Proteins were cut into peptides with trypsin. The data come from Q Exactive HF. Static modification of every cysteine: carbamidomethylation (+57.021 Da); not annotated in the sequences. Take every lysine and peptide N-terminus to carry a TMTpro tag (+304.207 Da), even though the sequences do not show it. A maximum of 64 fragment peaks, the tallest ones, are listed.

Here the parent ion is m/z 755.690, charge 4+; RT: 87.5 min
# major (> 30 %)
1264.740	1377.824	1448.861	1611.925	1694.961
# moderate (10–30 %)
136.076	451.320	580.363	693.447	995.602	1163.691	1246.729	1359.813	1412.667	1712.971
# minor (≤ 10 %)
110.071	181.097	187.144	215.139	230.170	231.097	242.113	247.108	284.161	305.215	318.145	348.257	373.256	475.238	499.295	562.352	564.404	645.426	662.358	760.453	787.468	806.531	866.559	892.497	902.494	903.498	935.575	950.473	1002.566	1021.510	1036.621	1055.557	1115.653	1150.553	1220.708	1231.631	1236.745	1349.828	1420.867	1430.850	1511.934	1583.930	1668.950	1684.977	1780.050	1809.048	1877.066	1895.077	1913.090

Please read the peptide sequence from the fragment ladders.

The neutral mass of the precursor (m/z 755.690, 4+) is 3018.731 Da.

y ions in order from the C-terminus, measured from water plus a proton (19.018):
y1 451.320: +432.302 = K(+304.21)
y2 580.363: +129.043 = E
y3 693.447: +113.084 = L/I
y4 806.531: +113.084 = L/I
y5 935.575: +129.044 = E
y6 1036.621: +101.046 = T
MH+ exceeds the last y ion by 1983.12, corresponding to unidentified residues

b series | from N-terminus | start H+ (1.007):
b2 866.559: +865.552 = a gap (could be E + K(+304.21), after taking off the terminal +304.21, in either order)
b3 995.602: +129.043 = E
b5 1163.691: +168.089 = a gap (could be A + P, in either order)
b6 1264.740: +101.049 = T
b7 1377.824: +113.084 = L/I
b8 1448.861: +71.037 = A
b9 1611.925: +163.064 = Y
b10 1712.971: +101.046 = T
b12 1913.090: +200.119 = a gap (could be L/I + S, or T + V, in either order)

From b 1913.090, y 1036.621 and the neutral mass: 71.03 = A

So far the sequence reads <865.552>E<168.089>TLAYT<200.119>ATELLEK, with masses in place of the unread parts. Mass does not tell L from I, so L stands for either.

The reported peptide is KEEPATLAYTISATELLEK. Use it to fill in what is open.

865.552: (tmtpro)-K(tmtpro)E, 865.552 by calculation
168.089: PA, 168.090 by calculation
200.119: IS, 200.116 by calculation
Peptide mass: 3018.731 Da (calculated).

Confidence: high, 99%
Labelled peaks: 451.320 y(1), 580.363 y(2), 693.447 y(3), 806.531 y(4), 935.575 y(5), 1036.621 y(6), 866.559 b(2), 995.602 b(3), 1163.691 b(5), 1264.740 b(6), 1377.824 b(7), 1448.861 b(8), 1611.925 b(9), 1712.971 b(10), 1913.090 b(12), 562.352 y(2)-18, 1246.729 b(6)-18, 1359.813 b(7)-18, 1430.850 b(8)-18, 1694.961 b(10)-18, 1895.077 b(12)-18, 1236.745 a(6), 1349.828 a(7), 1420.867 a(8), 1583.930 a(9), 1684.977 a(10), 187.144 int TL-28, 215.139 int TL, 231.097 int TE, 136.076 Imm-Y, 305.215 intact tag